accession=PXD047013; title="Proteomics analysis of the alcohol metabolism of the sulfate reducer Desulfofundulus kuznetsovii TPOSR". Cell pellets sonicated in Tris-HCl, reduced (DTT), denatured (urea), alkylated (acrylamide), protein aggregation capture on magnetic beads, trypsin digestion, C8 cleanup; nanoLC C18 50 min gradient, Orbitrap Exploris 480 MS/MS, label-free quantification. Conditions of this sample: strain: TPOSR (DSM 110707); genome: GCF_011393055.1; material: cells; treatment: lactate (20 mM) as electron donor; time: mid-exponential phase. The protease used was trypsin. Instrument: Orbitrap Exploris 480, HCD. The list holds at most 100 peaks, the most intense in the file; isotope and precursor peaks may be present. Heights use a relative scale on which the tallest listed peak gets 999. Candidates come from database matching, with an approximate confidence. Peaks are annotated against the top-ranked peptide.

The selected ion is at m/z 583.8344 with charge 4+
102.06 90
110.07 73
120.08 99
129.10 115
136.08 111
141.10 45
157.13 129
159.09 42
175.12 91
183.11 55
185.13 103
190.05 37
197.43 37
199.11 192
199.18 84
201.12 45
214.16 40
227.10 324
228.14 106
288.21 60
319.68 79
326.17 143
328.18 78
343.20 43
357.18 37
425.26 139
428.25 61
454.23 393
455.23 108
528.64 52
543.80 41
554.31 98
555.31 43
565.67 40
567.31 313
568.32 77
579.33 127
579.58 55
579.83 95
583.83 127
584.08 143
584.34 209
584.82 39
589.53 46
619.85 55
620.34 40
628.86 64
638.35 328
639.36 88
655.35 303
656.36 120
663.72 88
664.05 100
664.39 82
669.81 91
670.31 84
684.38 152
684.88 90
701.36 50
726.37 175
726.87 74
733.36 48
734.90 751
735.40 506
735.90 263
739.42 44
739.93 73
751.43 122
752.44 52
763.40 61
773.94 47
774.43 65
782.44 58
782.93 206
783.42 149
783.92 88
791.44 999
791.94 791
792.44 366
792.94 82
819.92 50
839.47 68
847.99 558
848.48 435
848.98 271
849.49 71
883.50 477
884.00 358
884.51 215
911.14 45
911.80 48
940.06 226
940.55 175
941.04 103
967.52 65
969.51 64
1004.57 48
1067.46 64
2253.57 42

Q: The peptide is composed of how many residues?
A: Residues: 20.

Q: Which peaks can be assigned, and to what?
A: y1 175.12; y2 288.21; y3 425.26; y4 554.31; y5 655.35; y5^2+ 328.18; y7^2+ 428.25; y8 969.51; y10^2+ 619.85; y11^2+ 684.38; y12^2+ 734.90; y13^2+ 791.44; y14^2+ 847.99; y14^3+ 565.67; y15^2+ 883.50; y16^2+ 940.06; b2 227.10; b3 326.17; b4 454.23; b5 567.31; b6 638.35; b7 751.43; b13^2+ 739.42; b14^2+ 782.93; b15^2+ 839.47; y12-17^2+ 726.37; y13-18^2+ 782.44; b6-18 620.34; b14-18^2+ 773.94; b14-17^2+ 774.43; a2 199.11; p-18^4+ 579.33; p-17^4+ 579.58; p^4+ 583.83; IA-28 internal 157.13; SL-18 internal 183.11; IA internal 185.13; SL internal 201.12; VQ internal 228.14; EVQ internal 357.18; E immonium 102.06; H immonium 110.07; b4 isotope 455.23; y4 isotope 555.31; b5 isotope 568.32; p-17^4+ isotope 579.83; p^4+ isotope 584.08; p^4+ 2nd isotope 584.34; y5 isotope 656.36; y12^2+ isotope 735.40; y12^2+ 2nd isotope 735.90; b13^2+ isotope 739.93; b7 isotope 752.44; y13^2+ isotope 791.94; y13^2+ 2nd isotope 792.44; y13^2+ 3rd isotope 792.94; y14^2+ isotope 848.48; y14^2+ 2nd isotope 848.98; y15^2+ isotope 884.00; y16^2+ isotope 940.55

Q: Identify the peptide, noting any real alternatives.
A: PEVQIAILTERINSLTEHLR
Assignment confidence: 99%

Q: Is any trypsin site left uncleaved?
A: 1 skipped, after R11.